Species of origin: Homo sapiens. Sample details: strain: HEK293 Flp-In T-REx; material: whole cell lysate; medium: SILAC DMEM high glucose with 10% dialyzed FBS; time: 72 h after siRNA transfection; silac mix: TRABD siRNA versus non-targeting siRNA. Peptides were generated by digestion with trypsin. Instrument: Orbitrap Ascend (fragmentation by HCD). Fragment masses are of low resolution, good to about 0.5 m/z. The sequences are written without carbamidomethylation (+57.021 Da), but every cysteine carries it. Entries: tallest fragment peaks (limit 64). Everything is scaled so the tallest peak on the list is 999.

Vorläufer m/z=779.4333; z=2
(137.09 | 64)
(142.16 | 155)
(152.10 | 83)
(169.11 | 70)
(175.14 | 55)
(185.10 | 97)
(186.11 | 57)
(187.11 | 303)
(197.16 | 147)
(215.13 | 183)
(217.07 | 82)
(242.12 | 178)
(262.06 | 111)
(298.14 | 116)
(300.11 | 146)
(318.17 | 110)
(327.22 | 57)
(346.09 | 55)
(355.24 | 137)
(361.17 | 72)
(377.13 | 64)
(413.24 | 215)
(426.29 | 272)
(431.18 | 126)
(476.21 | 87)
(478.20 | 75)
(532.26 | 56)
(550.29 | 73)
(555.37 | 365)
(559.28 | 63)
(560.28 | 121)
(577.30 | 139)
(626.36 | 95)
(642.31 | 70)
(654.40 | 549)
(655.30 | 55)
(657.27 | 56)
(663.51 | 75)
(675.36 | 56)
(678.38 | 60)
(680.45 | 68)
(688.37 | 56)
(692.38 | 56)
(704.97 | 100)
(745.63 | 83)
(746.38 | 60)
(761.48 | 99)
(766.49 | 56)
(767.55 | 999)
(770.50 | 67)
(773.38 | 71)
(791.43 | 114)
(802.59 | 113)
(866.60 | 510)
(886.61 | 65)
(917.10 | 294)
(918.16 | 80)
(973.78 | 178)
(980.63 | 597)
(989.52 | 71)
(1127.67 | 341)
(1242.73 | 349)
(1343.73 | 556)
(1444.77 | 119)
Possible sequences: {"LTTDFNVIVEALSK(+8)": 0.99}
Elemental formula: C64[13C]6H116N14[15N]2O23
Precursor mass error: -1.3 ppm
Explained intensity: 68%
Cleavages seen: 12 of 13
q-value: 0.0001
Protein match: Lupus La protein (SSB, P05455)
Residues: 61-74
Taxon: Homo sapiens
Measured neutral mass: 1556.852 Da
Peak annotations:
(137.09 | 64) (y1-H2O)
(142.16 | 155) (?)
(152.10 | 83) (?)
(169.11 | 70) (?)
(175.14 | 55) (?)
(185.10 | 97) (?)
(186.11 | 57) (?)
(187.11 | 303) (a2)
(197.16 | 147) (b2-H2O)
(215.13 | 183) (b2)
(217.07 | 82) (?)
(242.12 | 178) (y2)
(262.06 | 111) (?)
(298.14 | 116) (b3-H2O)
(300.11 | 146) (?)
(318.17 | 110) (?)
(327.22 | 57) (?)
(346.09 | 55) (?)
(355.24 | 137) (y3)
(361.17 | 72) (?)
(377.13 | 64) (?)
(413.24 | 215) (b4-H2O)
(426.29 | 272) (y4)
(431.18 | 126) (b4)
(476.21 | 87) (?)
(478.20 | 75) (?)
(532.26 | 56) (?)
(550.29 | 73) (a5)
(555.37 | 365) (y5)
(559.28 | 63) (?)
(560.28 | 121) (b5-H2O)
(577.30 | 139) (?)
(626.36 | 95) (?)
(642.31 | 70) (?)
(654.40 | 549) (y6)
(655.30 | 55) (y6 M+1)
(657.27 | 56) (?)
(663.51 | 75) (y12-H2O++)
(675.36 | 56) (b6-NH3)
(678.38 | 60) (?)
(680.45 | 68) (?)
(688.37 | 56) (?)
(692.38 | 56) (b6)
(704.97 | 100) (?)
(745.63 | 83) (?)
(746.38 | 60) (?)
(761.48 | 99) (?)
(766.49 | 56) (?)
(767.55 | 999) (y7)
(770.50 | 67) (p-H2O++)
(773.38 | 71) (b7-H2O)
(791.43 | 114) (b7)
(802.59 | 113) (?)
(866.60 | 510) (y8)
(886.61 | 65) (b8-H2O)
(917.10 | 294) (?)
(918.16 | 80) (?)
(973.78 | 178) (?)
(980.63 | 597) (y9)
(989.52 | 71) (?)
(1127.67 | 341) (y10)
(1242.73 | 349) (y11)
(1343.73 | 556) (y12)
(1444.77 | 119) (y13)